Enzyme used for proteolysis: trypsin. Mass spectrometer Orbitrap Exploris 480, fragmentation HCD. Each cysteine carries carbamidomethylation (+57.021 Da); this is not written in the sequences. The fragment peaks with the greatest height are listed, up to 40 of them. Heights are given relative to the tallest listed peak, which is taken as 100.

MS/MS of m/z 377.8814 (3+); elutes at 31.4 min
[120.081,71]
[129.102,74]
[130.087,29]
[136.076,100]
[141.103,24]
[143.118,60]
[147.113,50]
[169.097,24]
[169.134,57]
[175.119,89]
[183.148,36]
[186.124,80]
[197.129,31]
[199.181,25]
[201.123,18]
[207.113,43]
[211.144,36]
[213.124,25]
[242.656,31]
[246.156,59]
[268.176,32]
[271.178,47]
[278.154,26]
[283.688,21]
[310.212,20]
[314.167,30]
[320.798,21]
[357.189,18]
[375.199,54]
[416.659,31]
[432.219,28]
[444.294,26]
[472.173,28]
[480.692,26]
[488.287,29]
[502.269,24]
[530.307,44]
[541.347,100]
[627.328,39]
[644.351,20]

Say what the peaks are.
120.081 is Imm-F, 175.119 is y1, 246.156 is y2, 268.176 is b2-NH3, 314.167 is b5-NH3^2, 357.189 is y3-H2O, 375.199 is y3, 488.287 is y4, 502.269 is y8^2, 627.328 is b5-NH3, 644.351 is b5

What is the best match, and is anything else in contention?
KRPFDLEAR - 99%

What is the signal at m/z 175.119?
The ion y1 gives the peak at m/z 175.119; it corresponds to the last residue (R), charge 1+.

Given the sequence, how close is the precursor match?
Against the calculated m/z of 377.8805, the error is +2.4 ppm.